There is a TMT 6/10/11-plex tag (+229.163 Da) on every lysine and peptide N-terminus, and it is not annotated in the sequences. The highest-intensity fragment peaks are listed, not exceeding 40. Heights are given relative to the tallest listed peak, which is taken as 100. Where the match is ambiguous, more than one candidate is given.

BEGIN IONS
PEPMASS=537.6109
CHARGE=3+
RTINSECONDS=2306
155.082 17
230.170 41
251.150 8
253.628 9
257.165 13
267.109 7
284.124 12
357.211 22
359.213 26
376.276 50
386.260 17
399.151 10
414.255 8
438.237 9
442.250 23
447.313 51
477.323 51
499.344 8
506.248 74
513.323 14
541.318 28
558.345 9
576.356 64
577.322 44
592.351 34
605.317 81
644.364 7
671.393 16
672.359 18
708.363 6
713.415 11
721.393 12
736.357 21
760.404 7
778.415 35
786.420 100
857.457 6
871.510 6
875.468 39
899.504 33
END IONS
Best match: EM(+15.99)VMPGEDTK
ID confidence: 0.99
Alternative assignments: none found
Mods: oxidation on M2
Calculated mass: 1609.8097 Da
Precursor error: +0.7 ppm
Intensity explained: 61%
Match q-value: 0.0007
Neutral mass: 1609.811 Da
Order taken from the database: none
Labelled peaks: 155.082 is int. PG | 230.170 is whole tag | 284.124 is int. PGE | 359.213 is b1 | 376.276 is y1 | 399.151 is int. PGED | 438.237 is y6++ | 442.250 is b2-CH4SO | 477.323 is y2 | 506.248 is b2 | 541.318 is b3-CH4SO | 577.322 is a3 | 592.351 is y3 | 605.317 is b3 | 672.359 is b4-CH4SO | 708.363 is a4 | 721.393 is y4 | 736.357 is b4 | 760.404 is y5-H2O | 778.415 is y5 | 857.457 is y6-H2O | 875.468 is y6

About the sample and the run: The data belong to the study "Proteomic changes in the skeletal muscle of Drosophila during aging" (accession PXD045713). organism=Drosophila melanogaster. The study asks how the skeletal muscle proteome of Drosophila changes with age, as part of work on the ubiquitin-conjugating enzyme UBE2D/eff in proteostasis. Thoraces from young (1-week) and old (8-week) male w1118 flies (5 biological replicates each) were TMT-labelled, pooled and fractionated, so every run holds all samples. Conditions of this sample: run type: fraction series; strain: w1118; material: thorax (skeletal muscle), male; mixed conditions: age 1 week and 8 weeks; fraction: 7. Proteins were subjected to digestion with trypsin. These are HCD spectra acquired on Orbitrap Fusion.